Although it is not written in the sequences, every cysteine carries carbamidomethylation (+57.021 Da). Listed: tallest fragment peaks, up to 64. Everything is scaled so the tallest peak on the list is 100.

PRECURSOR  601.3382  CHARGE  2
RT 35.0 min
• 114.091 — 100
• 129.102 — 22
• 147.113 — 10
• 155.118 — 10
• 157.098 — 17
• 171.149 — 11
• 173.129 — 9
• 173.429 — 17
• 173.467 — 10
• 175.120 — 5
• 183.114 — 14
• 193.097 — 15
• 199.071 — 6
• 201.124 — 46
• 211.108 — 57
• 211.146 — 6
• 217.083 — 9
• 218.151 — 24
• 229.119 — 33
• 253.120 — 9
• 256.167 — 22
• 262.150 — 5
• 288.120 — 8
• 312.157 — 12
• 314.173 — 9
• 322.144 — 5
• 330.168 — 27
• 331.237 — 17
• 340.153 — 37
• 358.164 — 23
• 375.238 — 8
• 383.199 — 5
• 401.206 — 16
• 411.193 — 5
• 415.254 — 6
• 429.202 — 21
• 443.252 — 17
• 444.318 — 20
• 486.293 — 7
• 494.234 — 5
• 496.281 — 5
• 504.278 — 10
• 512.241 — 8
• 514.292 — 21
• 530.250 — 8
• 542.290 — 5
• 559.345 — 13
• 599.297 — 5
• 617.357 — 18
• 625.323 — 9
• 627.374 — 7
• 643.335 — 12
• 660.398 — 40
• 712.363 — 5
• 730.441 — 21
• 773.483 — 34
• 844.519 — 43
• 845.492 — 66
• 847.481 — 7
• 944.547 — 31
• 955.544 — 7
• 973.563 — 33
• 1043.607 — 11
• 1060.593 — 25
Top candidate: [Acetyl]-VSEALTDLIAK
ID confidence: highly likely, 85%
Elemental formula: C53H92N12O19
Monoisotopic mass: 1200.6602 Da
Precursor error: +1.4 ppm
Intensity explained: 65%
Bond coverage: 10 of 10
Observed mass: 1200.662 Da
Peak annotations: a1 (114.091), y1-18 (129.102), y1 (147.113), internal-SE-18 (199.071), a2 (201.124), b2-18 (211.108), internal-SE (217.083), y2 (218.151), b2 (229.119), internal-SEA (288.120), internal-EAL (314.173), a3 (330.168), y3 (331.237), b3-18 (340.153), b3 (358.164), a4 (401.206), b4-18 (411.193), b4 (429.202), internal-LTDL (443.252), y4 (444.318), a5 (514.292), b5 (542.290), y5 (559.345), b6-18 (625.323), b6 (643.335), y6 (660.398), y7 (773.483), y8 (844.519), y9-18 (955.544), y9 (973.563), y10 (1060.593)

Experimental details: The sample comes from Fusobacterium nucleatum subsp. nucleatum ATCC 23726. Conditions of this sample: strain: ATCC 23726. Protein digestion was performed with trypsin. Mass spectrometer: Orbitrap Fusion. Fragmentation method: HCD.